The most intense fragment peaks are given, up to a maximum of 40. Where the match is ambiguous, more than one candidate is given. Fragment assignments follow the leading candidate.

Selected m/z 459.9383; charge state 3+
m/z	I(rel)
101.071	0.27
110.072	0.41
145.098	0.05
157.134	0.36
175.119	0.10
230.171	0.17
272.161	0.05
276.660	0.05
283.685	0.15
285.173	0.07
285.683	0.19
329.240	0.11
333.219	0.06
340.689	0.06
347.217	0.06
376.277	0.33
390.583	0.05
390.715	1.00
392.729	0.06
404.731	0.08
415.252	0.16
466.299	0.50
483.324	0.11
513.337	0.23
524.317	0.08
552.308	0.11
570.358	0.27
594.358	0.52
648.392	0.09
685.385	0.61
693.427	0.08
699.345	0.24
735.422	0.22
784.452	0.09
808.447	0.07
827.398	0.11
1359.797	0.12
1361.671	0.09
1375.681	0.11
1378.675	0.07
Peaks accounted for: 685.385 is y4 | 594.358 is b3 | 466.299 is b2 | 110.072 is imm(H) | 376.277 is y1 | 570.358 is y3 | 101.071 is imm(Q) | 513.337 is y2 | 285.683 is y3++ | 230.171 is intact tag | 329.240 is b1 | 784.452 is y5 | 404.731 is b5++ | 693.427 is b4 | 808.447 is b5 | 347.217 is b4++ | 392.729 is y5++
Top hit: (+229.16)-VHQVN(+0.98)GHK(+229.16), 99%
PTMs: a TMT 6/10/11-plex tag on the N-terminus, deamidation on N5 and a TMT 6/10/11-plex tag on K8; Precursor mass error: +0.0 ppm; Explained intensity: 53%; Neutral mass: 1376.793 Da; Residues whose order the peaks leave open: none

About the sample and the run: Sampled organism(s): Mus musculus. Myelin purified from brain by sucrose gradient; acetone precipitation, DTT reduction, acrylamide alkylation, trypsin digestion, TMTsixplex labelling, OFFGEL fractionation (12 fractions), StageTip desalting; Easy-nLC C18 60 min gradient, Orbitrap Velos HCD top10. Proteins were proteolysed with trypsin. What were the spectra measured on? LTQ Orbitrap Velos. These are deconvoluted peaks, so an ion of higher charge, the precursor included, can appear at its 1+ m/z.